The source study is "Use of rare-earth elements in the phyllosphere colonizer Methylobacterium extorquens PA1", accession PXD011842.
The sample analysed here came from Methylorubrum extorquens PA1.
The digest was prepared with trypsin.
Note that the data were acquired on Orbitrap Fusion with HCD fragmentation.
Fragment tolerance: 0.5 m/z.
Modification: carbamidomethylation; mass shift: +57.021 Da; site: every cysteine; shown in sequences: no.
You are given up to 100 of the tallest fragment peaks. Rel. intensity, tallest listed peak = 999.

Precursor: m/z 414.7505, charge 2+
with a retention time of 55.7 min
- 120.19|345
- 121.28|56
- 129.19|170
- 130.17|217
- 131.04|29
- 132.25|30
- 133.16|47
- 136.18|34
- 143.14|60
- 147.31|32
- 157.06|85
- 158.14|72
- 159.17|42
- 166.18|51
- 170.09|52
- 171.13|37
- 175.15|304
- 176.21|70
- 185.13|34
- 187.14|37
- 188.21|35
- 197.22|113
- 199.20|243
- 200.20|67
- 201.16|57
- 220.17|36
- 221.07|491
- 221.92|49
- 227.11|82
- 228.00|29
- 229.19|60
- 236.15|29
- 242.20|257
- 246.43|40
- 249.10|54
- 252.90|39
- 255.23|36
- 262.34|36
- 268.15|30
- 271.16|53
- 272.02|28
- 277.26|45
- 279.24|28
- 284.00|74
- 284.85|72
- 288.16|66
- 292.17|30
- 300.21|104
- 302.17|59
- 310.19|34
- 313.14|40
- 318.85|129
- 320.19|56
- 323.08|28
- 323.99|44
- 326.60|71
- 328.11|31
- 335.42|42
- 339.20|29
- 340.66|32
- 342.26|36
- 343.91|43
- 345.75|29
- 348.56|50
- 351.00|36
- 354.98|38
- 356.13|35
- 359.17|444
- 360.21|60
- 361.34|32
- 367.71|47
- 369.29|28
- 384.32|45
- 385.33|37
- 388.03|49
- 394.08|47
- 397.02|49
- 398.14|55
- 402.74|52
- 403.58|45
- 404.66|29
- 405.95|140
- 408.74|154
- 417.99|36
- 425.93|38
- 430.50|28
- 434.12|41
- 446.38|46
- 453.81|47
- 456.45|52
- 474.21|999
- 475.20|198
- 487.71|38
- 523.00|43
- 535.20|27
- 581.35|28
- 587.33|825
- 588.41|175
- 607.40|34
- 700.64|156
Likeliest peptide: GALLDALR (prob. 0.99)
Mods: none | Elemental formula: C36H65N11O11 | Precursor error: -0.1 ppm | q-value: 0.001 | Precursor neutral mass: 827.486 Da
Peak assignments: {"129.19": "b2", "157.06": "y1-H2O", "175.15": "y1", "242.20": "b3", "288.16": "y2", "359.17": "y3", "360.21": "y3 13C", "405.95": "precursor-H2O++", "474.21": "y4", "475.20": "y4 13C", "587.33": "y5", "588.41": "y5 13C", "700.64": "y6"}